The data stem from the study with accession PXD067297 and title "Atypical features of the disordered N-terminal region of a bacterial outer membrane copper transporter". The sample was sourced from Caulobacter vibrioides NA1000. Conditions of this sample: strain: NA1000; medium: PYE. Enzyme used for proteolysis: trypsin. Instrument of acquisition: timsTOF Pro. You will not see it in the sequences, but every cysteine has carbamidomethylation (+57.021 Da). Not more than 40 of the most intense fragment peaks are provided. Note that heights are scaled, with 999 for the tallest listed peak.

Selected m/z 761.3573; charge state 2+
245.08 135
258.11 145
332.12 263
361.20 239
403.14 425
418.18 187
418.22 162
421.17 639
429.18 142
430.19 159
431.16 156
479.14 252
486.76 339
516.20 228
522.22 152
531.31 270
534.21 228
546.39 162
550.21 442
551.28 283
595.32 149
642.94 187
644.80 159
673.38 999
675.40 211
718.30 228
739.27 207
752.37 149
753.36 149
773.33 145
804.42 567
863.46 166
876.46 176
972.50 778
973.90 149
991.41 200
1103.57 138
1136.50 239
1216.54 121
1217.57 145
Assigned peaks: 361.20 [y2 +WR] | 418.22 [y3 +G] | 531.31 [y4 +I] | 673.38 [y6 +AA] | 804.42 [y7 +M] | 972.50 [y9 +PA] | 486.76 [y9^2] | 551.28 [y10^2 +E] | 421.17 [b4] | 550.21 [b5 +E] | 718.30 [b7 +PA] | 991.41 [b10 +MAA] | 522.22 [a5] | 752.37 [prec-H2O^2] | 245.08 [internal-DE]
Call: AFSDEPAMAAIGWR (prob. 99%)
Calculated monoisotopic mass: 1520.7082 Da
Explained intensity: 54%
Backbone bonds with an ion: 7 of 13
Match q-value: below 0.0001
Source protein: Methylcrotonyl-CoA carboxylase biotin-containing subunit (CCNA_02250, A0A0H3C9X8)
Residues: 456-469
Species: Caulobacter vibrioides
Observed mass: 1520.700 Da
Order not shown by the fragments: A1-D4, P6-A7, W13-R14